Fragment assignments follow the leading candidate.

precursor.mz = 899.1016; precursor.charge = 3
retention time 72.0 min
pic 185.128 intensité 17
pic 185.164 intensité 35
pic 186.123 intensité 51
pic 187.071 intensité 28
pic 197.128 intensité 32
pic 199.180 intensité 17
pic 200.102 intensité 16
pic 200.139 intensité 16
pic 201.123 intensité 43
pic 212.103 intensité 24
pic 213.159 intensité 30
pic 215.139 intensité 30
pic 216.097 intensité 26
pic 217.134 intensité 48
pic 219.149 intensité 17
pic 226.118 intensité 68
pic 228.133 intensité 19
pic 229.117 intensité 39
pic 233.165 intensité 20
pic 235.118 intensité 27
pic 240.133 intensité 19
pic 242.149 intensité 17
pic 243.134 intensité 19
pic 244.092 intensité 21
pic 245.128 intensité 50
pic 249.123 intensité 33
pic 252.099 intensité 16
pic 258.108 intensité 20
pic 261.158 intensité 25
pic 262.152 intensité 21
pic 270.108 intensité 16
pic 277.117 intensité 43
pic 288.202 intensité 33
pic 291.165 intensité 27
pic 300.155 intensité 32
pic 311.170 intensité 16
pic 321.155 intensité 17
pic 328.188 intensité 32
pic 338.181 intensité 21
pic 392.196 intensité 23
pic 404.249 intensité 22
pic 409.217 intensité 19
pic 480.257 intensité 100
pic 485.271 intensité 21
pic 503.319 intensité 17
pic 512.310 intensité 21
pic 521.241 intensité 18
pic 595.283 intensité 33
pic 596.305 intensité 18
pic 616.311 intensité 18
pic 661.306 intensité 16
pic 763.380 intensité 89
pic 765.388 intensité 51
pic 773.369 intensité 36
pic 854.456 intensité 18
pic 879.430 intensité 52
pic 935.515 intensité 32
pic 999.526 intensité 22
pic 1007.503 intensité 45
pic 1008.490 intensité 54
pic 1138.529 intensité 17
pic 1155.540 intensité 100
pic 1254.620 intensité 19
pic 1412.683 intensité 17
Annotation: 338.181 = y2 +YR, 409.217 = y3 +A, 480.257 = y4 +A, 595.283 = y5 +D, 765.388 = y7 +GI, 879.430 = y8 +N, 1155.540 = y10 +FE, 1254.620 = y11 +V, 1412.683 = y13 +GT, 186.123 = b1 +[Carbamidomethyl]-K, 485.271 = b4 +IAD, 616.311 = b5 +M, 763.380 = b6 +F, 1007.503 = b8 +PF, 321.155 = y2-NH3, 392.196 = y3-NH3, 258.108 = internal DAA, 300.155 = internal IAD, 521.241 = internal PFFE
Call: [Carbamidomethyl]-KIADMFPFFEGTVFENGIDAAYR
Confidence: 45%
Runners-up: K[Carbamidomethyl]IADMFPFFEGTVFENGIDAAYR [40%]
The peaks do not settle the modification site.

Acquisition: Protease used: trypsin. Fragmentation = HCD.